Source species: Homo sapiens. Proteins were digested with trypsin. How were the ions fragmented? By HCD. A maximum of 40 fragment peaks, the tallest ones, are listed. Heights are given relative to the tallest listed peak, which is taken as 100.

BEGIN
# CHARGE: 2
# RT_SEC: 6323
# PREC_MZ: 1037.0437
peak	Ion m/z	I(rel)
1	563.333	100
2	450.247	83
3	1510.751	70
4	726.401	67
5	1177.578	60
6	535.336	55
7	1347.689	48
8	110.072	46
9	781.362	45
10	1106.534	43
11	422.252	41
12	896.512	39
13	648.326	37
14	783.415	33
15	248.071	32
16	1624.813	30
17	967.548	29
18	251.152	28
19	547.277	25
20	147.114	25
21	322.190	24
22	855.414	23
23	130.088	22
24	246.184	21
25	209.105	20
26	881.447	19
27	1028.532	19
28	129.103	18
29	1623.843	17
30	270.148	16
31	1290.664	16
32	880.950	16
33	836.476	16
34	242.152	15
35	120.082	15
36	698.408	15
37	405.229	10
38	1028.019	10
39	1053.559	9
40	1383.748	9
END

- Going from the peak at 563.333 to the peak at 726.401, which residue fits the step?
  gap=163.068; residue=tyrosine (Y); residue mass=163.063

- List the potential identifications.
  {"AGIAHLYGIAGSTNVTGDQ(+0.98)VK": "confident, 99%"}

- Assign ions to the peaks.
  110.072 = H immonium | 129.103 = y1-H2O | 130.088 = y1-NH3 | 147.114 = y1 | 209.105 = AH internal | 242.152 = b3 | 246.184 = y2 | 251.152 = HL internal | 322.190 = IAH internal | 422.252 = a5 | 450.247 = b5 | 535.336 = a6 | 547.277 = y5 | 563.333 = b6 | 648.326 = y6 | 698.408 = a7 | 726.401 = b7 | 783.415 = b8 | 880.950 = y17++ | 881.447 = y17++ isotope | 896.512 = b9 | 967.548 = b10 | 1028.532 = parent-NH3++ | 1106.534 = y11 | 1177.578 = y12 | 1290.664 = y13 | 1347.689 = y14 | 1510.751 = y15 | 1623.843 = y16